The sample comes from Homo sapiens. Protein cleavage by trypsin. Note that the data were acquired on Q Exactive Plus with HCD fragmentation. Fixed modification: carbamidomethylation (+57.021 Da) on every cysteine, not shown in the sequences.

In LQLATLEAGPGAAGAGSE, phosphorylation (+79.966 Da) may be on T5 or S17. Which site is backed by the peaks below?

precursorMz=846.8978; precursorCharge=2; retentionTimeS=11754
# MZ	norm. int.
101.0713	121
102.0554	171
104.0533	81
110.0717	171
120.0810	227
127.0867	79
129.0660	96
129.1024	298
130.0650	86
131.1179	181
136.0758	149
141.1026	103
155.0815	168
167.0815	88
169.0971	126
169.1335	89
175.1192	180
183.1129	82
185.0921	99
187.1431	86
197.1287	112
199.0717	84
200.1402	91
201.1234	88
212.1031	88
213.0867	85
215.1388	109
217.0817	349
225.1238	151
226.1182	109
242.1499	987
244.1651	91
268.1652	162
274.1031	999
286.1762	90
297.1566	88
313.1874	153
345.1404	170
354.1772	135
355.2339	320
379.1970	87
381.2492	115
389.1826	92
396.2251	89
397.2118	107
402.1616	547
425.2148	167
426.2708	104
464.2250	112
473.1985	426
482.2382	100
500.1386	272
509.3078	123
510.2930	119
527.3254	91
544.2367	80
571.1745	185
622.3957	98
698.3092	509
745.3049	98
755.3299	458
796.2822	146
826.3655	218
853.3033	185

The fragment evidence, y5 at 500.1386, y6 at 571.1745 and y10 at 853.3033, agrees with S17 but not with T5. The site is S17, that is, LQLATLEAGPGAAGAGS[Phospho]E.

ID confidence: confident
Annotation:
mz,ion
101.07,immonium Q
102.06,immonium E
127.09,int. GP-CO
129.07,int. AG
155.08,int. GP
187.14,int. TL-CO
197.13,int. TL-H2O
212.10,int. GPG
215.14,int. TL
217.08,y2-H3PO4
225.12,b2-NH3
226.12,int. AGP
242.15,b2
268.17,int. LAT-H2O
274.10,y3-H3PO4
286.18,int. LAT
297.16,int. PGAA
313.19,int. QLA
345.14,y4-H3PO4
354.18,int. PGAAG
355.23,b3
402.16,y5-H3PO4
425.21,int. PGAAGA
426.27,b4
473.20,y6-H3PO4
500.14,y5
509.31,b5-H2O
510.29,b5-NH3
544.24,y7-H3PO4
571.17,y6
622.40,b6-H2O
698.31,y9-H3PO4
755.33,y10-H3PO4
796.28,y9
826.37,y11-H3PO4
853.30,y10